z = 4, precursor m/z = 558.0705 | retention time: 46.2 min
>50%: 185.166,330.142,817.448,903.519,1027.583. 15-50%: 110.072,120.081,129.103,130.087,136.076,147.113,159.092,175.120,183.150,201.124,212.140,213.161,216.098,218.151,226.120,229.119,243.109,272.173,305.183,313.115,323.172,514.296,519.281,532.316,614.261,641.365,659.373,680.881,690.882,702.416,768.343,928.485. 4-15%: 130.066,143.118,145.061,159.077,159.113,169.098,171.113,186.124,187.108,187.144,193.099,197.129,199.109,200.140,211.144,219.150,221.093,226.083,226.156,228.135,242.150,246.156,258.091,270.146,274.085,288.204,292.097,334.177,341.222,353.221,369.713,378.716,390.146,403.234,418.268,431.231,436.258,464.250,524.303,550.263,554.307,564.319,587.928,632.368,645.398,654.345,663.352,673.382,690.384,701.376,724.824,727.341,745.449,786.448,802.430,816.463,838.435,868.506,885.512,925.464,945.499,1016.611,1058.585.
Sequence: ASTK(cam)LTPIGYIPKEDALNLK (less likely); or (cam)-ASTKLTPIGYIPKEDALNLK (less likely)
The peaks do not settle the modification site.
Measured neutral mass: 2228.253 Da
Assigned peaks for the leading candidate: 129.10 is y1-H2O | 130.09 is y1-NH3 | 136.08 is immonium Y | 147.11 is y1 | 159.08 is b2 | 369.71 is b7-H2O 2+ | 378.72 is b7 2+ | 514.30 is y9 2+ | 524.30 is y14 3+ | 641.37 is b6-H2O | 659.37 is b6 | 673.38 is y6 | 680.88 is y12 2+ | 802.43 is y7 | 1027.58 is y9

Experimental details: Origin (species): Homo sapiens. Enzyme used for proteolysis: trypsin. The mass spectrometer used was Q Exactive, with HCD as the fragmentation method.